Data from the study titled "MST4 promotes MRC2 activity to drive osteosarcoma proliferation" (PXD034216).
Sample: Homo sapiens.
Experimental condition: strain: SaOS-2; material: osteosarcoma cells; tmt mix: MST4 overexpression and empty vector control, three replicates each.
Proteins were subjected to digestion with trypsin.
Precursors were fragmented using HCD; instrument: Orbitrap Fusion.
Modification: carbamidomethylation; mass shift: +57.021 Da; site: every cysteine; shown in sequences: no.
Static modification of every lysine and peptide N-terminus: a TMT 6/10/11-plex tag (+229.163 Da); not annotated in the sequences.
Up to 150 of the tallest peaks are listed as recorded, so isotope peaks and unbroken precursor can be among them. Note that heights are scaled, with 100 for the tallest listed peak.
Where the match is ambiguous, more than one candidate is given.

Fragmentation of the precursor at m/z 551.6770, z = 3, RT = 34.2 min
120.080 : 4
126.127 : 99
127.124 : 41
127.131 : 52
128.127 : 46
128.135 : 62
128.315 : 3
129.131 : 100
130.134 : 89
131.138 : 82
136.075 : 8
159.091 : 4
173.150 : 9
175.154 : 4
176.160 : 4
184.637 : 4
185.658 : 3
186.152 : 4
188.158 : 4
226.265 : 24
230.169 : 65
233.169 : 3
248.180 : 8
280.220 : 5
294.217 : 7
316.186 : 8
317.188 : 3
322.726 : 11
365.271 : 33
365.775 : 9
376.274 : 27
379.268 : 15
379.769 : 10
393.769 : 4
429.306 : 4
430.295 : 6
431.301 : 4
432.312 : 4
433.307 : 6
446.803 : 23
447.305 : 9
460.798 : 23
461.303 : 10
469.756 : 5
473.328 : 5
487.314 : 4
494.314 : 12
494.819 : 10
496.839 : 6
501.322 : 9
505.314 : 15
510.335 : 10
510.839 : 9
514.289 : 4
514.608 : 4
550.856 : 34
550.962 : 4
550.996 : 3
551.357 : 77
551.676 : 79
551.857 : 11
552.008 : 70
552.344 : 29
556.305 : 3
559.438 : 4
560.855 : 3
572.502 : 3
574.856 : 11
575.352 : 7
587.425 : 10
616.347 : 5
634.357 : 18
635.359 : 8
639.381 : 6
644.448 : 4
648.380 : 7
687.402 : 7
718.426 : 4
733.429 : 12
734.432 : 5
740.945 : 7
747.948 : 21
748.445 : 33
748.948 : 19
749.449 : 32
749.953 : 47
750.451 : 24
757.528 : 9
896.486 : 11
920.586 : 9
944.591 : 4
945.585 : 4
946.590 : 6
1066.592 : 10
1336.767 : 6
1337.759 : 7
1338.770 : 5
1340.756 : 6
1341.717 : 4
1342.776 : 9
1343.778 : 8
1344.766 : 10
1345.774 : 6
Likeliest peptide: KGLYVEEK
Confidence: confident
Calculated mass: 1652.0117 Da
Mass error: -1.6 ppm
Matched intensity: 62%
Cleavages seen: 7 of 7
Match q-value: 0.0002
From protein: Elongation factor-like GTPase 1 (EFL1, Q7Z2Z2)
Neutral mass: 1652.009 Da
Matched peaks: reporter ion = 129.13; reporter ion = 126.13; reporter ion = 130.13; reporter ion = 131.14; prec 3+ = 551.68; prec 3+ M+1 = 552.01; tag ion = 230.17; reporter ion = 128.14; reporter ion = 127.13; reporter ion = 128.13; reporter ion = 127.12; prec 3+ M+2 = 552.34; y1 = 376.27; b4 2+ = 460.80; y3 = 634.36; y2 = 505.31; b3 2+ = 379.27; y4 = 733.43; y5 = 896.49; b2 2+ = 322.73; b6 2+ = 574.86; b5 2+ = 510.34; y7 = 1066.59; b3 2+ M+1 = 379.77; b4 2+ M+1 = 461.30; b1 = 587.43; b4 = 920.59; b3 = 757.53; b5-H2O 2+ = 501.32; b5 2+ M+1 = 510.84; Imm-Y = 136.08; y3 M+1 = 635.36; b1 2+ = 294.22; b6 2+ M+1 = 575.35; b7 2+ = 639.38; y4 M+1 = 734.43; y3-H2O = 616.35; b2 = 644.45; a1 = 559.44